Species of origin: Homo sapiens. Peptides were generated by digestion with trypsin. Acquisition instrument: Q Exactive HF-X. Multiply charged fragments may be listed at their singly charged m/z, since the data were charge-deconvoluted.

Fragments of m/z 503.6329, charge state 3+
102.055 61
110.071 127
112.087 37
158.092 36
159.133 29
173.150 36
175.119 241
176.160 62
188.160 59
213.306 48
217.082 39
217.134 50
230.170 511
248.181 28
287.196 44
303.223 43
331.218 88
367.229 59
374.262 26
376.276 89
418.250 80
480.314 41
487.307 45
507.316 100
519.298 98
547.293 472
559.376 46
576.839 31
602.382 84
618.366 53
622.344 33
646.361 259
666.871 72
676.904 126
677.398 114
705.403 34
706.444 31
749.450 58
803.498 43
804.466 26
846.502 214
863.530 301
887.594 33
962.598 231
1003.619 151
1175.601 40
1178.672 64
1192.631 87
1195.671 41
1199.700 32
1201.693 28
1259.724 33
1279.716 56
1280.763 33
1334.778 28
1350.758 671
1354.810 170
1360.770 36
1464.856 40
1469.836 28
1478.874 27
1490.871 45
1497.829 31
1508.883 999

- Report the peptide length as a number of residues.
  9 amino acid residues.

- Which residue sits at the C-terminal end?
  R (arginine).

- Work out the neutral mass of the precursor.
  Taking the proton mass 1.00728 off the m/z and then multiplying by 3 gives 1507.877 Da.

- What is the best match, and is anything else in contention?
  (tmt)-TSEVPFSK(tmt)R
Probability: 0.99
Not ruled out: none close

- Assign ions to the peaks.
  102.055: immonium E
112.087: immonium R-17
158.092: y1-17
175.119: y1
230.170: cleaved tag
303.223: a1
331.218: b1
418.250: b2
519.298: a3
547.293: b3
602.382: y3-17
618.366: a4
646.361: b4
749.450: y4-17
846.502: y5-17
863.530: y5
962.598: y6
1178.672: y8
1334.778: b8
1508.883: precursor

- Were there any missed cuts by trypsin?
  1, namely after K8.